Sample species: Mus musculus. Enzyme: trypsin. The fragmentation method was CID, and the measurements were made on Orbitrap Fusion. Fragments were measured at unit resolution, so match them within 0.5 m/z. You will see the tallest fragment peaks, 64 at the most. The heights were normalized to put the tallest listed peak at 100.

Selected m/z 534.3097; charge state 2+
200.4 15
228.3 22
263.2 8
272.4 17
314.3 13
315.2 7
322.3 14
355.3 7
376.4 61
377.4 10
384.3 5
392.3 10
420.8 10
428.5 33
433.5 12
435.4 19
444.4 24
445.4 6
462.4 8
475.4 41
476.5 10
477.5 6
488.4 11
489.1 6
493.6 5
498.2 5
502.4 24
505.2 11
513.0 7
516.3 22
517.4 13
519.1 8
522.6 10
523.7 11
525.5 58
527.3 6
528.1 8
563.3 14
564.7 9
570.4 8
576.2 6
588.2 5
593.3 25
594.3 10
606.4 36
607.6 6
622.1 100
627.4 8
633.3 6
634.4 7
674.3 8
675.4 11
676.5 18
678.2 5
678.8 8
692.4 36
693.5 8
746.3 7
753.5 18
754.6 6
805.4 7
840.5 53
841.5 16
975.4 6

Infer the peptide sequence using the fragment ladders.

The precursor appears at m/z 534.3097 with charge 2+; its neutral mass is 1066.605 Da.

The y ions, taken from the C-terminus, build up from water plus a proton (19.018):
y1 376.4: +357.4 = K(+229.16)
y2 475.4: +99.0 = V
y3 606.4: +131.0 = M
y4 753.5: +147.1 = F
y5 840.5: +87.0 = S
Mass difference, last y ion to MH+: 227.1 = a gap that may be A + R, or L/I + N, or Q + V (this step gives no order)

b ladder, read from the N-terminal end, beginning with a proton (1.007):
b2 228.3: +227.3 = a gap that may be A + R, or L/I + N, or Q + V (this step gives no order)
b3 315.2: +86.9 = S
b4 462.4: +147.2 = F
b5 593.3: +130.9 = M
b6 692.4: +99.1 = V
MH+ minus water minus the last b ion: 357.2 = K(+229.16)

Partial sequence: [gap 227.3]SFMVK(tmt).

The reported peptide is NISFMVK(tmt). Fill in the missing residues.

NI accounts for the 227.3 gap (calc. 227.127).
Total: 1066.605 Da calculated, 1066.605 Da from the precursor.

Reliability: 0.99
What each peak is:
* 376.4 = y1
* 525.5 = precursor-H2O^2
* 840.5 = y5
* 475.4 = y2
* 606.4 = y3
* 692.4 = b6
* 593.3 = b5
* 444.4 = b4-H2O
* 228.3 = b2
* 753.5 = y4
* 841.5 = y5 13C
* 675.4 = b6-NH3
* 476.5 = y2 13C
* 420.8 = y5^2
* 377.4 = y1 13C
* 594.3 = b5 13C
* 462.4 = b4
* 693.5 = b6 13C
* 315.2 = b3
* 576.2 = b5-NH3
* 754.6 = y4 13C